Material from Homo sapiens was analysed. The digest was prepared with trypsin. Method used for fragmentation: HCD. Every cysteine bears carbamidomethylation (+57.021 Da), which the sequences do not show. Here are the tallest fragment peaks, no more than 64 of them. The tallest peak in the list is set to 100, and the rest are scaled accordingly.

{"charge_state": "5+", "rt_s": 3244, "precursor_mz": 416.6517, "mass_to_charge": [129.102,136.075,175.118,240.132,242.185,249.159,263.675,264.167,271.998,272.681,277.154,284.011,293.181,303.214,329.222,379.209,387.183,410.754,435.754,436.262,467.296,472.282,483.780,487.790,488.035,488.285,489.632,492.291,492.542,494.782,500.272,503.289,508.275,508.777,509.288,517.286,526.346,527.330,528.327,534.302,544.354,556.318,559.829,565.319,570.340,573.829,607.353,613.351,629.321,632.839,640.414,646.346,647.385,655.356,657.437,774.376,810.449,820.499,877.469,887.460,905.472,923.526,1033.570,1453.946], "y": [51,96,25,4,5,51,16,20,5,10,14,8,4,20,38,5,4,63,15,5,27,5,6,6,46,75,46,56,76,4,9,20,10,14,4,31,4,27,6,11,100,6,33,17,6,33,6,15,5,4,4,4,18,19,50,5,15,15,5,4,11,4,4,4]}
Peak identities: y1 at 175.118 | y2 at 303.214 | y4 at 544.354 | y4^2+ at 272.681 | y5 at 657.437 | y5^2+ at 329.222 | y6 at 820.499 | y6^2+ at 410.754 | y7^2+ at 467.296 | y11^3+ at 489.632 | y12^3+ at 527.330 | y13^3+ at 570.340 | b2 at 242.185 | b4 at 500.272 | b5 at 613.351 | b7^2+ at 435.754 | b8 at 1033.570 | b8^2+ at 517.286 | b9^2+ at 573.829 | y4-H2O at 526.346 | y4-NH3^2+ at 264.167 | y5-NH3 at 640.414 | b8-H2O^2+ at 508.275 | b8-NH3^2+ at 508.777 | b9-NH3^2+ at 565.319 | int YL-CO at 249.159 | int YL at 277.154 | int KEE at 387.183 | int LTRY at 534.302 | immonium Y at 136.075
Matches:
- IKEELTRYLLYLQIKR (confidence 99%)
Modifications: none
Elemental formula: C97H163N25O25
Monoisotopic mass: 2078.2252 Da
Intensity explained: 59%
Bonds covered: 12 of 15
From protein: FERM domain-containing protein 3 (FRMD3, A2A2Y4)
Organism: Homo sapiens
Neutral mass: 2078.222 Da